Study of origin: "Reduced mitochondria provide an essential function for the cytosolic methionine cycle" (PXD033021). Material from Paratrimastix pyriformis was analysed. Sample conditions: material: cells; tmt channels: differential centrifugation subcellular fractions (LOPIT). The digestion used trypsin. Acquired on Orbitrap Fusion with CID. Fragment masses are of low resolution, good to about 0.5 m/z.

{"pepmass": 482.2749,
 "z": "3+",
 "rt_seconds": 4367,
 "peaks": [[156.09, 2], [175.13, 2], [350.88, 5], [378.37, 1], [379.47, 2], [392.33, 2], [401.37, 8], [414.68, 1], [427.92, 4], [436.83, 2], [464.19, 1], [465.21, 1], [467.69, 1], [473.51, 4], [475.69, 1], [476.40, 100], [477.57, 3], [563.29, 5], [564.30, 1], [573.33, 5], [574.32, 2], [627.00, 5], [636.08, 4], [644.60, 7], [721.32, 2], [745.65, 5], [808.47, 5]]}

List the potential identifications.
1. (tmt)-GIYHTAGLLDR (99%)

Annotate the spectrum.
| m/z | ion |
|---|---|
| 573.33 | y5 |
| 644.60 | y6 |
| 745.65 | y7 |
| 563.29 | b3 |
| 350.88 | b4^2+ |
| 401.37 | b5^2+ |
| 436.83 | b6^2+ |
| 636.08 | b10^2+ |
| 392.33 | b5-H2O^2+ |
| 427.92 | b6-H2O^2+ |
| 627.00 | b10-H2O^2+ |
| 476.40 | prec-H2O^3+ |
| 564.30 | b3 13C |
| 574.32 | y5 13C |

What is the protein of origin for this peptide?
6-deoxyerythronolide-B synthase EryA1 (PAPYR_2110, A0ABQ8UUU9), residues 2136 to 2146.